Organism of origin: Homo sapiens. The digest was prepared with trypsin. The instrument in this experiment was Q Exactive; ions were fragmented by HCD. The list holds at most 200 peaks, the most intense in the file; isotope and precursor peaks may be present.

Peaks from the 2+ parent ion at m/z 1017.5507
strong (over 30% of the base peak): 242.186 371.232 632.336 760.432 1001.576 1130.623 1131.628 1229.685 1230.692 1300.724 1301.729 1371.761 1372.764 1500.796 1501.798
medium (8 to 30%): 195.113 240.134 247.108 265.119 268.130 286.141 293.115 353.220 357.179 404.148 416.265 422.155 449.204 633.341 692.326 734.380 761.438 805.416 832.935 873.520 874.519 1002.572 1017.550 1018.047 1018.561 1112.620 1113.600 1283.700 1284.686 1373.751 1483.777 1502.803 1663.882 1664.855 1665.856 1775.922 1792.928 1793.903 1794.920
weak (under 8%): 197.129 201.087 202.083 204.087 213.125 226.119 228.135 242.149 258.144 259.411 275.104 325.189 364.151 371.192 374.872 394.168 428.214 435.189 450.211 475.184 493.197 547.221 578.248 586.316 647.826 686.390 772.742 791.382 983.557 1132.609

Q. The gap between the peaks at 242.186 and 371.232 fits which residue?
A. A difference of 129.046 is observed; it matches glutamate (E), residue mass 129.043.

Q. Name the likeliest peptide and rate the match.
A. LKEYEAAVEQLKSEQIR
Chance of being right: 99%
Runners-up: none found

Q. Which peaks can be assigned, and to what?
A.
  1130.623 y9
  1371.761 y12
  1229.685 y10
  1300.724 y11
  1301.729 y11 isotope
  1131.628 y9 isotope
  1500.796 y13
  1372.764 y12 isotope
  1001.576 y8
  632.336 y5
  760.432 y6
  1230.692 y10 isotope
  371.232 b3
  1501.798 y13 isotope
  242.186 b2
  1663.882 y14
  1792.928 y15
  873.520 y7
  1017.550 parent²⁺
  1018.047 parent²⁺ isotope
  416.265 y3
  1002.572 y8 isotope
  293.115 int(EY)
  265.119 int(EY-CO)
  404.148 int(EYE-H2O)
  1113.600 y9-NH3
  353.220 b3-H2O
  874.519 y7 isotope
  357.179 int(VEQ)
  1112.620 y9-H2O
  1283.700 y11-NH3
  1483.777 y13-NH3
  761.438 y6 isotope
  422.155 int(EYE)
  1775.922 y15-NH3
  633.341 y5 isotope
  805.416 b7
  1502.803 y13 2nd isotope
  734.380 b6
  493.197 int(EYEA)
  983.557 y8-H2O
  686.390 y12²⁺
  364.151 int(YEA)
  435.189 int(YEAA)
  201.087 int(EA)
  371.192 int(EQL)
  428.214 int(AVEQ)
  275.104 int(EY-H2O)

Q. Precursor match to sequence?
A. Expected m/z 1017.5469; deviation +3.7 ppm.